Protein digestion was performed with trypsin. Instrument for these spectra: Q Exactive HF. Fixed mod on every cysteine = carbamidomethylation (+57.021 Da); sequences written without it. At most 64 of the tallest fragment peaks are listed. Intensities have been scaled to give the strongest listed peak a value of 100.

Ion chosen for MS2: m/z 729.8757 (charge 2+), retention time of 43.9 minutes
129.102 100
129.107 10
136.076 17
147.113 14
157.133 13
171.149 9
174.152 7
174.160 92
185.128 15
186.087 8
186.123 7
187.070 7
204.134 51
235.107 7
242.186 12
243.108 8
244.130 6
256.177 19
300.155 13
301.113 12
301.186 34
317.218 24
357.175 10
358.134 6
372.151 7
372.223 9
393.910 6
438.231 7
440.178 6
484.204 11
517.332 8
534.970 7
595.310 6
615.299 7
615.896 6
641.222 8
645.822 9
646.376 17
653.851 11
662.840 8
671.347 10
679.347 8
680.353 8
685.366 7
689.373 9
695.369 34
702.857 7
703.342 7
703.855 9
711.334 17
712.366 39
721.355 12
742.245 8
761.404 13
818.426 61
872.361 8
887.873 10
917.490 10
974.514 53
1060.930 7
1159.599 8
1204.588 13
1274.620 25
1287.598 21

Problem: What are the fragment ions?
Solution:
147.11,y1
204.13,y2
317.22,y3
517.33,y5
646.38,y6
761.40,y7
818.43,y8
917.49,y9
974.51,y10
1159.60,y12
1274.62,y13
185.13,b2
300.16,b3
357.18,b4
129.10,y1-H2O
186.12,y2-H2O
157.13,a2
721.36,p-NH3++
243.11,internal-GQG
301.11,internal-DGQ
358.13,internal-DGQG
372.15,internal-ADGQ

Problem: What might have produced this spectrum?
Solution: LADGQGVGDETVIGK (confidence 0.99)